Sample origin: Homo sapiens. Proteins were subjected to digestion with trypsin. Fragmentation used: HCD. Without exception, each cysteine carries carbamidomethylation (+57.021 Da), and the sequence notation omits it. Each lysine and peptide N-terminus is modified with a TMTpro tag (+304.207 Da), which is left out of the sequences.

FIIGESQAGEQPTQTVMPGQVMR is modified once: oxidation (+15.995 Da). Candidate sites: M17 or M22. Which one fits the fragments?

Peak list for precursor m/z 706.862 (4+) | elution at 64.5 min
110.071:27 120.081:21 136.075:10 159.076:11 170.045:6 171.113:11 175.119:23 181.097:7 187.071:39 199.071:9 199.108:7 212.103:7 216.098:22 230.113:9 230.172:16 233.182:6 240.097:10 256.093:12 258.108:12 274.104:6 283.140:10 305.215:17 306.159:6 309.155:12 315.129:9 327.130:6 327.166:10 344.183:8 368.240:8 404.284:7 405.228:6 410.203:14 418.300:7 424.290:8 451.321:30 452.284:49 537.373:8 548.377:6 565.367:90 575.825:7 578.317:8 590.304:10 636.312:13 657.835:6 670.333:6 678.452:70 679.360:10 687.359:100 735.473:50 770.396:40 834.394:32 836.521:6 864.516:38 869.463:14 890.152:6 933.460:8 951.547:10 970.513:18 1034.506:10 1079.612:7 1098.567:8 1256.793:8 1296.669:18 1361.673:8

There is a fit between y6++ at 344.183, y5 at 590.304 and y6 at 687.359 and M17, and none between y6++ at 344.183, y5 at 590.304 and y6 at 687.359 and M22. The answer is M17, corresponding to FIIGESQAGEQPTQTVM[+15.9949]PGQVMR.

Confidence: 0.99
Assignments: 175.119 [y1] | 306.159 [y2] | 405.228 [y3] | 590.304 [y5] | 687.359 [y6] | 344.183 [y6++] | 834.394 [y7] | 933.460 [y8] | 1034.506 [y9] | 452.284 [b1] | 565.367 [b2] | 678.452 [b3] | 735.473 [b4] | 864.516 [b5] | 951.547 [b6] | 1079.612 [b7] | 670.333 [y6-NH3] | 770.396 [y7-CH4SO] | 869.463 [y8-CH4SO] | 970.513 [y9-CH4SO] | 1098.567 [y10-CH4SO] | 1296.669 [y12-CH4SO] | 424.290 [a1] | 537.373 [a2] | 836.521 [a5] | 159.076 [GE-CO internal] | 171.113 [IG internal] | 181.097 [PT-H2O internal] | 187.071 [GE internal] | 199.108 [PT internal] | 212.103 [TQ-H2O internal] | 216.098 [SQ internal] | 230.113 [TQ internal] | 240.097 [EQ-H2O internal] | 256.093 [GES-H2O internal] | 258.108 [EQ internal] | 274.104 [GES internal] | 283.140 [PGQ internal] | 309.155 [QPT-H2O internal] | 315.129 [GEQ internal] | 327.166 [QPT internal] | 120.081 [Imm-F] | 305.215 [tag ion]